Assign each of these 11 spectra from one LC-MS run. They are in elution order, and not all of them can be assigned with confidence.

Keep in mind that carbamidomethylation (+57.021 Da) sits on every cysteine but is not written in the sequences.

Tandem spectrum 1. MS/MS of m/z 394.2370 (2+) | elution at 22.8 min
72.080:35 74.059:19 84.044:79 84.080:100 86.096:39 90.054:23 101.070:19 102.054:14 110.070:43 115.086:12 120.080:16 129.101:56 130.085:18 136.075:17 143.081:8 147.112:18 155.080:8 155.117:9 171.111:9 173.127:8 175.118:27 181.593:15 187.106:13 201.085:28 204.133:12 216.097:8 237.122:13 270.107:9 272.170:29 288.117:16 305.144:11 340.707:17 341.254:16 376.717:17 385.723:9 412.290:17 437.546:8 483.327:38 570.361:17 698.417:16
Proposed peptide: KLVAASQA (0.95)
Peaks accounted for:
90.054 → y1
305.144 → y3
341.254 → b3
412.290 → b4
483.327 → b5
570.361 → b6
698.417 → b7
201.085 → y2-NH3
288.117 → y3-NH3
340.707 → b7-H2O++
385.723 → p-NH3++
72.080 → imm. V
84.044 → imm. Q-NH3
84.080 → imm. K-NH3
86.096 → imm. L/I
101.070 → imm. Q

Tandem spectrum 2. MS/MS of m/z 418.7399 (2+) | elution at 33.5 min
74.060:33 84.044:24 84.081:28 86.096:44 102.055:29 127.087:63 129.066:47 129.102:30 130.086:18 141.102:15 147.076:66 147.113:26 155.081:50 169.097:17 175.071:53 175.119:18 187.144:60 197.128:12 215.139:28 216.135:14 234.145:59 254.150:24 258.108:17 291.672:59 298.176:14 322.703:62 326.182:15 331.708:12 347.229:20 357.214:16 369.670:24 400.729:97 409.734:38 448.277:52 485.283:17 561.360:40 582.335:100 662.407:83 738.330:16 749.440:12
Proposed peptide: SSTLTLSK (0.99)
Peaks accounted for:
147.113 → y1
234.145 → y2
347.229 → y3
448.277 → y4
561.360 → y5
662.407 → y6
331.708 → y6++
749.440 → y7
175.071 → b2
129.102 → y1-H2O
130.086 → y1-NH3
216.135 → y2-H2O
322.703 → y6-H2O++
258.108 → b3-H2O
147.076 → a2
409.734 → p-H2O++
187.144 → int(TL-CO)
197.128 → int(TL-H2O)
215.139 → int(TL)
74.060 → imm. T
84.081 → imm. K-NH3
86.096 → imm. L/I

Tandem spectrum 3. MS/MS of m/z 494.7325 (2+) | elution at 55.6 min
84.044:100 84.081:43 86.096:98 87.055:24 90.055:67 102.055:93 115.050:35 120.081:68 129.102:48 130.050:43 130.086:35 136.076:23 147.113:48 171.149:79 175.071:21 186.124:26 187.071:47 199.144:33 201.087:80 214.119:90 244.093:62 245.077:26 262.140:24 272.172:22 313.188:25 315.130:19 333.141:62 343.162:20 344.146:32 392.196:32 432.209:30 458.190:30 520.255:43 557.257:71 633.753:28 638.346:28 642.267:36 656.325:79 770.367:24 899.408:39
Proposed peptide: VNVDEVGGEA (0.99)
Peaks accounted for:
90.055 → y1
333.141 → y4
432.209 → y5
214.119 → b2
313.188 → b3
557.257 → b5
656.325 → b6
770.367 → b8
899.408 → b9
201.087 → y2-H2O
315.130 → y4-H2O
186.124 → a2
244.093 → int(GGE)
343.162 → int(EVGG)
344.146 → int(VDE)
458.190 → int(NVDE)
84.044 → imm. E-H2O
87.055 → imm. N
102.055 → imm. E

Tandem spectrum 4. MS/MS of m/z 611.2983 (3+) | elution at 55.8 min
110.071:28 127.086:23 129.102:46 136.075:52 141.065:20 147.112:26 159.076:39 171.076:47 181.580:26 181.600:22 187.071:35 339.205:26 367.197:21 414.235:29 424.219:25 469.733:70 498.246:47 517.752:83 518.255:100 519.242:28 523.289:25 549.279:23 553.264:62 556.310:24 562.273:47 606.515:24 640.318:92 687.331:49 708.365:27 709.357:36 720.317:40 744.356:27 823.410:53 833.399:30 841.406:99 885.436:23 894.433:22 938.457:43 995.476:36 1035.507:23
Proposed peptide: GEP[+15.9949]GPVGVQGPPGPAGEEGK (0.65)
Peaks accounted for:
147.112 → y1
519.242 → y5
687.331 → y7
744.356 → y8
841.406 → y9
938.457 → y10
469.733 → y10++
995.476 → y11
498.246 → y11++
562.273 → y12++
640.318 → y14++
823.410 → y18++
549.279 → y18+++
187.071 → b2
553.264 → b6
709.357 → b8
894.433 → b10
129.102 → y1-H2O
159.076 → a2
171.076 → int(P[+15.9949]G)
367.197 → int(P[+15.9949]GPV)
424.219 → int(P[+15.9949]GPVG)
523.289 → int(P[+15.9949]GPVGV)

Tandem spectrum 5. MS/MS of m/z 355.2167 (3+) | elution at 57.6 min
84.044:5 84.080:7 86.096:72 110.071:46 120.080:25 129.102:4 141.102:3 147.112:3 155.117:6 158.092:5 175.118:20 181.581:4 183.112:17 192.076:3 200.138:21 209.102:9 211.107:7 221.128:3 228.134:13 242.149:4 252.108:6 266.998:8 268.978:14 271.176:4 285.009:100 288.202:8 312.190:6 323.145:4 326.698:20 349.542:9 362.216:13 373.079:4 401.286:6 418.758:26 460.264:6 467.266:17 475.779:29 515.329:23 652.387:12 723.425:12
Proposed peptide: LNLAHNILR (0.99)
Peaks accounted for:
175.118 → y1
288.202 → y2
401.286 → y3
515.329 → y4
652.387 → y5
326.698 → y5++
723.425 → y6
362.216 → y6++
418.758 → y7++
475.779 → y8++
228.134 → b2
158.092 → y1-NH3
271.176 → y2-NH3
467.266 → y8-NH3++
211.107 → b2-NH3
200.138 → a2
349.542 → p-NH3+++
209.102 → int(AH)
252.108 → int(HN)
323.145 → int(AHN)
86.096 → imm. L/I
110.071 → imm. H

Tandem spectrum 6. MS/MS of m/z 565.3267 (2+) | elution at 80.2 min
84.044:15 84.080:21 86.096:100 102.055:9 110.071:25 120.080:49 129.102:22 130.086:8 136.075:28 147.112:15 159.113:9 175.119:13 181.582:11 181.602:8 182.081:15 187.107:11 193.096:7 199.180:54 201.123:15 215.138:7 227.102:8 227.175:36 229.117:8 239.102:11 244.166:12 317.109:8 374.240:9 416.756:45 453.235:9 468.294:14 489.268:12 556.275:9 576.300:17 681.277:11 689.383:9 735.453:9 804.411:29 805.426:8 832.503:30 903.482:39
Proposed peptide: ILVDISN[+0.9840]NLK (0.95)
Peaks accounted for:
147.112 → y1
374.240 → y3
489.268 → y4
576.300 → y5
689.383 → y6
804.411 → y7
903.482 → y8
227.175 → b2
129.102 → y1-H2O
130.086 → y1-NH3
199.180 → a2
201.123 → int(IS)
229.117 → int(DI)
317.109 → int(SN[+0.9840]N)
84.080 → imm. K-NH3
86.096 → imm. L/I

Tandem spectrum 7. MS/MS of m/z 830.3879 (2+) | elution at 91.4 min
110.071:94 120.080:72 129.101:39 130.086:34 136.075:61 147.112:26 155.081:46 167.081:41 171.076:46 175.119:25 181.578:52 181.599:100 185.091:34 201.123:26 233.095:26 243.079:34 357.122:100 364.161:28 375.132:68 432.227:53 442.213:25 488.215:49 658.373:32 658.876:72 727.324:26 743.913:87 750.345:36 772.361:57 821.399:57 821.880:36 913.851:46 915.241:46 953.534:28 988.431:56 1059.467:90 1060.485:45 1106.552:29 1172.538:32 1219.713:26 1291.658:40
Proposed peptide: EMNLIATDPEHVYQ (0.90)
Peaks accounted for:
772.361 → y6
988.431 → y8
1059.467 → y9
1172.538 → y10
375.132 → b3
488.215 → b4
243.079 → b2-H2O
357.122 → b3-H2O
233.095 → a2
821.880 → p-NH3++
364.161 → int(PEH)
110.071 → imm. H
136.075 → imm. Y

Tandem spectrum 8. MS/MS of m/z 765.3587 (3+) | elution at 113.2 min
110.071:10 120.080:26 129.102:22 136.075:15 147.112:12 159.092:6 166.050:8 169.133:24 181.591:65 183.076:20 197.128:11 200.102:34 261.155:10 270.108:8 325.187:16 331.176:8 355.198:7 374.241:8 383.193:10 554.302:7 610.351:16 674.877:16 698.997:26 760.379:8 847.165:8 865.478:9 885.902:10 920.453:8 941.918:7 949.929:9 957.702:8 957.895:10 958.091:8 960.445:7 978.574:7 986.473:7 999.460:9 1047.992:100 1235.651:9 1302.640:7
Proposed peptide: AQPVQVAEGSEPDGFWEALGGK plus a sodium ion in place of a proton (+21.982 Da), site not determined (0.40)
Peaks accounted for:
147.112 → y1
261.155 → y3
374.241 → y4
986.473 → y9
885.902 → y17++
949.929 → y18++
999.460 → y19++
1047.992 → y20++
698.997 → y20+++
200.102 → b2
129.102 → y1-H2O
183.076 → b2-NH3
169.133 → int(PV-CO)
197.128 → int(PV)
270.108 → int(PDG)
325.187 → int(QPV)
120.080 → imm. F
159.092 → imm. W

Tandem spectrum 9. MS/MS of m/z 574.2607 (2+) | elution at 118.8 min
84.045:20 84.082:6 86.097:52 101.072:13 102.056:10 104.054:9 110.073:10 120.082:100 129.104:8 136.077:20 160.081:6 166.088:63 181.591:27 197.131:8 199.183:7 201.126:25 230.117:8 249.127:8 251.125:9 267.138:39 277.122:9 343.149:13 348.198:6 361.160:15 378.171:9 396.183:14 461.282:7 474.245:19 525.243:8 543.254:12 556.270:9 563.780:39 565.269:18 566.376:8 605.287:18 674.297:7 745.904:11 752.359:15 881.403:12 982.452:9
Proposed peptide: MTQIMFETF (0.99)
Peaks accounted for:
166.088 → y1
267.138 → y2
396.183 → y3
543.254 → y4
674.297 → y5
361.160 → b3
474.245 → b4
605.287 → b5
752.359 → b6
881.403 → b7
982.452 → b8
249.127 → y2-H2O
378.171 → y3-H2O
525.243 → y4-H2O
343.149 → b3-H2O
565.269 → p-H2O++
230.117 → int(TQ)
277.122 → int(FE)
84.045 → imm. E-H2O
86.097 → imm. L/I
101.072 → imm. Q
102.056 → imm. E
104.054 → imm. M
120.082 → imm. F

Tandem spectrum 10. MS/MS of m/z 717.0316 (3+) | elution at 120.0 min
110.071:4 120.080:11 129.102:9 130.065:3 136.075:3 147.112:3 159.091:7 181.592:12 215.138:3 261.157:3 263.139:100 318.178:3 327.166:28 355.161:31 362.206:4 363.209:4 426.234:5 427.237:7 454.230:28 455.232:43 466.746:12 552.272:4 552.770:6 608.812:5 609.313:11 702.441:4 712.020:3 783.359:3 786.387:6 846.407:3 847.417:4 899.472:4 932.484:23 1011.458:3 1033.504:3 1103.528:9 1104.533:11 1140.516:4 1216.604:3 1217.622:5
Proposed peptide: FLVHDSFWALPEQFLGNK via the M+1 peak (0.60)
Peaks accounted for:
147.112 → y1
318.178 → y3
932.484 → y8
466.746 → y8++
261.157 → b2
846.407 → b7
1103.528 → b9
552.272 → b9++
1216.604 → b10
608.812 → b10++
129.102 → y1-H2O
355.161 → int(PEQ)
110.071 → imm. H
120.080 → imm. F
159.091 → imm. W
552.770 → b9++ M+1
609.313 → b10++ M+1
847.417 → b7 M+1
1104.533 → b9 M+1

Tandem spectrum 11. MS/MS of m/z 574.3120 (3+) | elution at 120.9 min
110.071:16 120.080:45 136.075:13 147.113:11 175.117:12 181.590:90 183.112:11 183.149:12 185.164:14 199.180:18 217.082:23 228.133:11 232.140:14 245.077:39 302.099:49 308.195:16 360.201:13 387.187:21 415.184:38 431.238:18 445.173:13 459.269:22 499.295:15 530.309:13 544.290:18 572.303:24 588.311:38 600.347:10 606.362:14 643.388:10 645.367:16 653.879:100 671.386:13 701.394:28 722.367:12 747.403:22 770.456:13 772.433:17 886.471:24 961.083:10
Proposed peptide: DEGLPPILNALEVQGR (0.99)
Peaks accounted for:
175.117 → y1
232.140 → y2
360.201 → y3
459.269 → y4
588.311 → y5
701.394 → y6
772.433 → y7
886.471 → y8
653.879 → y12++
245.077 → b2
302.099 → b3
415.184 → b4
722.367 → b7
645.367 → y12-NH3++
217.082 → a2
387.187 → a4
228.133 → int(LN)
308.195 → int(LPP)
606.362 → int(PPILNA)

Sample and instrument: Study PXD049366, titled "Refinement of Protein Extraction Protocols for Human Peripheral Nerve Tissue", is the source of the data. Sample species: Homo sapiens. Conditions of this sample: material: sural nerve tissue, fresh frozen; extract: RIPA buffer then 8 M urea, Bullet Blender; dose: 4700 µg tissue. Cleavage enzyme: trypsin. Measured on Orbitrap Eclipse (HCD).